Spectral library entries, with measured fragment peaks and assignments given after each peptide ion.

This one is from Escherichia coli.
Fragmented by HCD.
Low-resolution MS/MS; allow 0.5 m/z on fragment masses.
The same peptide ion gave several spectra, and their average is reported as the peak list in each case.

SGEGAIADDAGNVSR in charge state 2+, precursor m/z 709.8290
128.99: 5
140.85: 6
145.16: 7 b2
175.22: 4 y1
260.02: 7
262.12: 5 y2
274.02: 9 b3
286.21: 4
312.97: 5
329.30: 4
331.25: 6 b4
334.94: 7
338.69: 5
342.52: 4
357.15: 9
363.31: 4
374.19: 16 a5
384.21: 22 b5-H2O
402.20: 16 b5
403.32: 5 b5 iso1
420.07: 5
421.32: 6
428.28: 4
446.54: 5
457.09: 5
463.07: 4
480.78: 4
487.35: 5 a6
489.32: 6
497.23: 10 b6-H2O
500.03: 6
515.21: 7 b6
532.22: 8 y5
558.97: 4
567.99: 9
581.40: 6
603.32: 12 y6
605.69: 4
612.47: 4
623.30: 5
631.34: 4
668.30: 4
676.66: 5
682.37: 9
700.91: 13 parent-H2O++
713.45: 4
718.32: 20 y7
800.49: 4
814.42: 7
833.38: 25 y8
862.43: 4
885.63: 18
886.60: 4
904.44: 100 y9
905.40: 13 y9 iso1
939.57: 5
980.55: 6
1000.97: 4
1017.51: 46 y10
1019.24: 9
1088.40: 9 y11
1145.57: 12 y12
1161.55: 6
1331.42: 5
Assignment confidence: 99%

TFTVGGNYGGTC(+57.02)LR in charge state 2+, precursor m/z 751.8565
201.11: 10
213.19: 9
217.12: 4
221.19: 43 a2
222.15: 5
229.14: 5
231.15: 4 b2-H2O
249.14: 30 b2
250.19: 5
266.25: 4
272.16: 4
288.19: 4 y2
300.19: 6
304.22: 4
315.14: 4
327.16: 4
332.19: 27 b3-H2O
333.13: 7
334.24: 7
350.24: 15 b3
351.20: 5 b3 iso1
403.23: 9
411.32: 7
431.25: 8
449.38: 4 b4
529.63: 6
538.74: 16
549.33: 9 y4
552.41: 5
606.40: 7 y5
663.42: 28 y6
664.41: 11 y6 iso1
692.44: 7
713.39: 4
743.03: 7 parent-H2O++
743.85: 4
765.39: 5
823.58: 12
826.42: 17 y7
827.46: 10 y7 iso1
894.46: 13
895.47: 6
940.45: 10 y8
941.45: 4 y8 iso1
979.66: 8
997.49: 18 y9
998.51: 8 y9 iso1
1007.49: 12
1008.45: 4
1037.52: 8 b11-H2O or y10-NH3
1038.54: 5
1054.50: 100 y10
1055.51: 55
1056.48: 18
1076.71: 32
1120.53: 4
1153.57: 33 y11
1154.55: 20 y11 iso1
1155.51: 5
1170.55: 8
1254.62: 21 y12
1255.63: 17 y12 iso1
1256.71: 5
1292.73: 10
Assignment confidence: 99%

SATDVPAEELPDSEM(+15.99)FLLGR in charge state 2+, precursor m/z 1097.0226
141.07: 8 b2-H2O
159.07: 13 b2
175.22: 5 y1
186.96: 6
232.24: 5
260.16: 5 b3
288.20: 7
298.11: 12
329.13: 5
339.16: 5
345.16: 5 y3
357.15: 14 b4-H2O
375.02: 34 b4
399.04: 5
427.19: 13
428.15: 15
429.14: 8
446.12: 19 a5
456.27: 16 b5-H2O
474.21: 18 b5
512.32: 8
540.33: 22
541.24: 5
628.26: 9
637.38: 7
649.12: 5
677.31: 8
752.37: 6 y6
801.36: 6
828.51: 9
842.39: 6
860.64: 25 y15++
882.28: 6 b9-H2O
885.65: 6
886.59: 6
909.86: 6 y16++
916.56: 5
932.91: 7
942.71: 6
944.56: 7
961.02: 8
968.51: 16 y8
1005.67: 7
1013.49: 8 b10
1020.08: 5
1083.45: 6 y9
1087.95: 5 parent-H2O++
1116.54: 42
1121.33: 5
1133.27: 8
1145.47: 6
1162.67: 5 y10-H2O
1180.63: 100 y10
1181.67: 15 y10 iso1
1182.84: 5
1229.68: 18
1292.05: 6
1293.66: 15 y11
1422.82: 8 y12
1551.75: 13 y13
1655.97: 27
1656.97: 8
1719.86: 59 y15
1720.96: 11 y15 iso1
Assignment confidence: 99%

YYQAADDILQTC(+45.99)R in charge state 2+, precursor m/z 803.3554
136.07: 71
175.15: 13 y1
183.15: 17
200.02: 8
211.15: 12
291.99: 15
298.45: 7
299.10: 45 a2
299.97: 6
324.17: 9 y2
327.14: 14 b2
363.07: 8
391.17: 8
399.34: 6
425.21: 14 y3
431.30: 6
434.21: 6
455.18: 16 b3
455.96: 6
484.13: 8
526.28: 8 b4
553.21: 19 y4
569.28: 6 a5
573.41: 9
588.34: 6
597.26: 6 b5
631.48: 21 y11-H2O++
636.85: 27
666.31: 24 y5
669.83: 13
702.49: 12
731.50: 6
733.36: 8
766.41: 11
773.33: 13
779.40: 25 y6
794.26: 8 parent-H2O++
844.48: 14
848.60: 6
894.45: 29 y7
895.53: 5 y7 iso1
932.45: 6
947.47: 10
957.61: 10
961.50: 14
962.48: 7
1009.45: 53 y8
1010.60: 6 y8 iso1
1060.59: 11
1061.75: 9
1062.51: 50 y9-H2O
1063.49: 8
1080.52: 78 y9
1081.48: 8 y9 iso1
1131.72: 8
1151.49: 100 y10
1152.50: 18 y10 iso1
1175.58: 11
1261.56: 6 y11-H2O
1262.51: 20 y11-NH3
1263.44: 6 y11-NH3 iso1
1272.72: 16
1279.55: 42 y11
1280.51: 6 y11 iso1
Assignment confidence: 99%

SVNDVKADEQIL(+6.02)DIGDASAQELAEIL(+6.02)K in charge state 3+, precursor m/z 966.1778
201.13: 12
266.28: 24 y2
326.16: 19
327.19: 13
342.27: 15
379.30: 19 y3
416.29: 18 b4
440.29: 16
497.34: 12
508.37: 22 y4
515.29: 13 b5
541.52: 26
546.97: 54
579.43: 27 y5
589.41: 16
595.09: 13
601.29: 19
603.61: 25
659.54: 13
660.41: 14
692.48: 18 y6
717.84: 37 b13++
732.48: 13 y14++
755.40: 19
756.42: 12
821.56: 24 y7
882.40: 13
883.35: 14
884.45: 24
885.42: 15
906.48: 16 y17++
919.40: 12
948.41: 14
949.53: 32 y8
950.63: 16 y8 iso1
982.52: 17
983.46: 17
984.46: 15
1020.57: 37 y9
1021.62: 16 y9 iso1
1081.59: 13
1082.53: 16
1092.50: 55 y20++
1093.51: 51
1094.57: 17
1107.60: 60 y10
1108.62: 31 y10 iso1
1178.61: 23 y11
1179.62: 14 y11 iso1
1195.63: 15
1198.52: 16
1200.68: 12
1205.58: 22
1206.52: 21
1207.56: 13
1293.70: 34 y12
1294.69: 19 y12 iso1
1318.68: 15 b12
1350.66: 100 y13
1351.71: 67 y13 iso1
1352.62: 19
1433.62: 30 b13
1434.70: 37
1463.81: 16 y14
Assignment confidence: 98%